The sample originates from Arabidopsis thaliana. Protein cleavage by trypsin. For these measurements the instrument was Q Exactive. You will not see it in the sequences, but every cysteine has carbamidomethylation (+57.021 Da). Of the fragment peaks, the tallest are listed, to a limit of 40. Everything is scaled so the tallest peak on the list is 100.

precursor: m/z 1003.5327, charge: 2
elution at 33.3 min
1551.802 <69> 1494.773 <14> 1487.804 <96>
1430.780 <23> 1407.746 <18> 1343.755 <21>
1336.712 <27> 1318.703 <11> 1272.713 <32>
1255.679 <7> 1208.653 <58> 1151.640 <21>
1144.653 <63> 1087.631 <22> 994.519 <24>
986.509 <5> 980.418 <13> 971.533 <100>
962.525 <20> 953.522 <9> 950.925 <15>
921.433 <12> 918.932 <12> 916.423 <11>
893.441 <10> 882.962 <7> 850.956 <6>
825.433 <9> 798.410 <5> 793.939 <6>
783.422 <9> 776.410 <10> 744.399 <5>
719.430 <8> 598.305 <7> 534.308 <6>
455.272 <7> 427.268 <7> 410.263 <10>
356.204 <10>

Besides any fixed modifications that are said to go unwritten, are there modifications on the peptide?
Yes, namely oxidation on M19.

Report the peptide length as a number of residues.
Length: 20 residues.

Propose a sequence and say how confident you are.
  LGANVGSAQGPTGLGKYLM[+15.9949]R (99%)

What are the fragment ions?
598.305 y4 | 783.422 y6 | 953.522 y8 | 1151.640 y10 | 1208.653 y11 | 1336.712 y12 | 1407.746 y13 | 1494.773 y14 | 1551.802 y15 | 776.410 y15²⁺ | 882.962 y17²⁺ | 798.410 b9 | 534.308 y4-CH4SO | 1087.631 y10-CH4SO | 1144.653 y11-CH4SO | 1272.713 y12-CH4SO | 1318.703 y12-H2O | 1343.755 y13-CH4SO | 1430.780 y14-CH4SO | 1487.804 y15-CH4SO | 850.956 y17-CH4SO²⁺ | 971.533 p-CH4SO²⁺ | 994.519 p-H2O²⁺

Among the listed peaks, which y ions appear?
y4, y6, y8, y10, y11, y12, y13, y14, y15 and y17.

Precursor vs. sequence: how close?
The calculated m/z equals 1003.5280; accordingly, the error equals +4.7 ppm.

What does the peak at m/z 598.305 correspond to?
The ion y4 gives the peak at m/z 598.305; it corresponds to the last 4 residues (YLMR), charge 1+.